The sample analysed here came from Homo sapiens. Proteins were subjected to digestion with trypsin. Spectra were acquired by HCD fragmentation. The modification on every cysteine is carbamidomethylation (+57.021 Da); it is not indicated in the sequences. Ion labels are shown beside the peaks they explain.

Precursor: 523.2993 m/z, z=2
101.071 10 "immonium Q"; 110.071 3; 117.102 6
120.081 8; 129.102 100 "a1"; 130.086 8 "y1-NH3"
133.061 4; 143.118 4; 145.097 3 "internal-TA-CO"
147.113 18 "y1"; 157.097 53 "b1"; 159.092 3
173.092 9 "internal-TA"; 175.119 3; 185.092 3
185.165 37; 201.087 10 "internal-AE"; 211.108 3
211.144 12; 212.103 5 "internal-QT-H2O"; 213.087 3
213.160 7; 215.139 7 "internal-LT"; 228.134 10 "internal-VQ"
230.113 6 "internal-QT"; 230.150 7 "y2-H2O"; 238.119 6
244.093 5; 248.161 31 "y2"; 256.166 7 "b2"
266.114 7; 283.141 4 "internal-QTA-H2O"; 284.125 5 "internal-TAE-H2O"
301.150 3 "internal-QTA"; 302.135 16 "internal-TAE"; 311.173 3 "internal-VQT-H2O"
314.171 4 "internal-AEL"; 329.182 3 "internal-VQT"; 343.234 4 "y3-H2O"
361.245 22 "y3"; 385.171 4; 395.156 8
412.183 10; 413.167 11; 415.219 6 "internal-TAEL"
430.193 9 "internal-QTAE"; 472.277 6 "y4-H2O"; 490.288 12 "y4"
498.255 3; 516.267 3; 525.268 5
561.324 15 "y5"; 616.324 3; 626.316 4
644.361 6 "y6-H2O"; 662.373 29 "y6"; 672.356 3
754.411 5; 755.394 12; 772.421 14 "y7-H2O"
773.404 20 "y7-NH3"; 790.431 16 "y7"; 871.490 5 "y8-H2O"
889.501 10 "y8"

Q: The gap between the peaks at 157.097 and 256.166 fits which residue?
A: The difference is 99.069, which corresponds to valine (V), residue mass 99.068.

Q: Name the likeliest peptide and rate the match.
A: (carb)-LVQTAELTK (confident, 99%)

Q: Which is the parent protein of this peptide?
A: Glia maturation factor beta (GMFB, P60983), residues 111 to 119 (not unique: other genes encoding it, 1).

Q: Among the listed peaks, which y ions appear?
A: y1, y2, y3, y4, y5, y6, y7 and y8.

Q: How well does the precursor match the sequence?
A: Compared with the calculated m/z (523.2980), the error amounts to +2.4 ppm.

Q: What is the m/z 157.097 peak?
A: Assignment for m/z 157.097: b1, i.e. the first residue (L), charge 1+.